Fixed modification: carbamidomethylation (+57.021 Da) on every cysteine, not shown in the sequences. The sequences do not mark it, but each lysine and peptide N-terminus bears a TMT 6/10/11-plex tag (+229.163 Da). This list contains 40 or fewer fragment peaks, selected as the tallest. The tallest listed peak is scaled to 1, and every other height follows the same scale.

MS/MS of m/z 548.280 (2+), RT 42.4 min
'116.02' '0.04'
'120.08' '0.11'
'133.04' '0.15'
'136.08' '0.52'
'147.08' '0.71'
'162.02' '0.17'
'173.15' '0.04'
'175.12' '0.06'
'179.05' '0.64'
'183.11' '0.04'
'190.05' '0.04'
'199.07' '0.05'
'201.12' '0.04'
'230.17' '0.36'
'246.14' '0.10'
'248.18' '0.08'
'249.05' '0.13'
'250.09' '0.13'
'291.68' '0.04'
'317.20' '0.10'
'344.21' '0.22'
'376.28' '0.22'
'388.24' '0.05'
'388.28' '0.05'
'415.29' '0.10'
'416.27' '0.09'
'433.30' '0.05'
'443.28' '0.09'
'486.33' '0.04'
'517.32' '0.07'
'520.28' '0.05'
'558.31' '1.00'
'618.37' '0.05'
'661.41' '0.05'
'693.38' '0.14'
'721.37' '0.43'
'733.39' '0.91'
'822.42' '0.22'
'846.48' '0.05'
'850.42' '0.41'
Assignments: 133.04 = imm C(cam), 179.05 = y1, 230.17 = intact tag, 250.09 = y2, 317.20 = b1, 388.28 = a2, 416.27 = b2, 517.32 = b3, 618.37 = b4, 733.39 = b5, 846.48 = b6
Rank 1: SVTTDIAC 99%
Elemental formula: C42[13C]4H79N10[15N]O17S; Monoisotopic mass: 1094.5481 Da; Cleavages seen: 7 of 7; Protein match: Dymeclin (CG8230, Q7KNA0); Taxon: Drosophila melanogaster; Order taken from the database: none

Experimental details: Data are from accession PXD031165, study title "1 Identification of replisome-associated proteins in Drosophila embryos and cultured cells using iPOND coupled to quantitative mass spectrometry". The biological material was derived from Drosophila melanogaster. iPOND (isolation of proteins on nascent DNA) coupled to TMT quantitative proteomics was used to identify replication fork-associated proteins in post-MZT Drosophila embryos and cultured S2 cells. EdU pulse-labelled samples were compared with thymidine chase controls across biological replicates multiplexed in one TMT experiment per system. Sample details: extract: iPOND streptavidin pull-down of EdU-labelled nascent chromatin; multiplexed conditions: EdU pulse and thymidine chase replicates. Digest: trypsin. Ions fragmented via HCD.